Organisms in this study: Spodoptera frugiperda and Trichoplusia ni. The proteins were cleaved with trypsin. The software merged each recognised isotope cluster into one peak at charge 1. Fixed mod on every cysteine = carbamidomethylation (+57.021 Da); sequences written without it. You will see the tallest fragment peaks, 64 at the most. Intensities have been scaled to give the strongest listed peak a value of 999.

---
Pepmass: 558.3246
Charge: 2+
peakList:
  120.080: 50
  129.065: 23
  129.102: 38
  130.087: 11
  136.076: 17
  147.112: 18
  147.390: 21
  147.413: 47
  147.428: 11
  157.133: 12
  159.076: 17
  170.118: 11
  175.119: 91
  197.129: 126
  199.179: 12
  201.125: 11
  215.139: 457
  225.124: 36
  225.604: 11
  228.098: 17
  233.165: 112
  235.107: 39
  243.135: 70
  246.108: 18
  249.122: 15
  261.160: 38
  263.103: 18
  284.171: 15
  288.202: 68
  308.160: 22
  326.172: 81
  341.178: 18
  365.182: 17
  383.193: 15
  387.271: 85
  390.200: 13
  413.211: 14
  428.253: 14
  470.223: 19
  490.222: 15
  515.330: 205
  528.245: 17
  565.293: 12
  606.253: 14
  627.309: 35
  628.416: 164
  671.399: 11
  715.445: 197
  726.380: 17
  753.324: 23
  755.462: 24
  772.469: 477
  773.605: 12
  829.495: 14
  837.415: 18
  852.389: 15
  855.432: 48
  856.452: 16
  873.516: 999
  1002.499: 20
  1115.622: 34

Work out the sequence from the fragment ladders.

With a charge of 2+, the precursor at m/z 558.3246 amounts to 1114.635 Da as a neutral molecule.

y ions: C-terminus first, starting mass water plus a proton (19.018):
y1 175.119: +156.101 = R
y2 288.202: +113.083 = L/I
y3 387.271: +99.069 = V
y4 515.330: +128.059 = Q
y5 628.416: +113.086 = L/I
y6 715.445: +87.029 = S
y7 772.469: +57.024 = G
y8 873.516: +101.047 = T
MH+ minus the last y ion: 242.13 = a gap that could be E + L/I, or K + N

Combined: {242.13}TGSLQVLR. These steps give only the mass of each gap. Leu and Ile weigh the same, so both are written L.

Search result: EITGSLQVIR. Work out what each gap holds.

242.13 = EI (calculated 242.127)
Peptide mass: 1114.635 Da (calculated).

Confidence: near certain, 99%
Ions assigned:
m/z 159.076: TG internal
m/z 175.119: y_1
m/z 201.125: SL internal
m/z 215.139: a_2
m/z 225.124: b_2-18
m/z 228.098: TGS-18 internal
m/z 243.135: b_2
m/z 246.108: TGS internal
m/z 288.202: y_2
m/z 326.172: b_3-18
m/z 383.193: b_4-18
m/z 387.271: y_3
m/z 428.253: y_8-18^2
m/z 470.223: b_5-18
m/z 515.330: y_4
m/z 628.416: y_5
m/z 715.445: y_6
m/z 772.469: y_7
m/z 873.516: y_8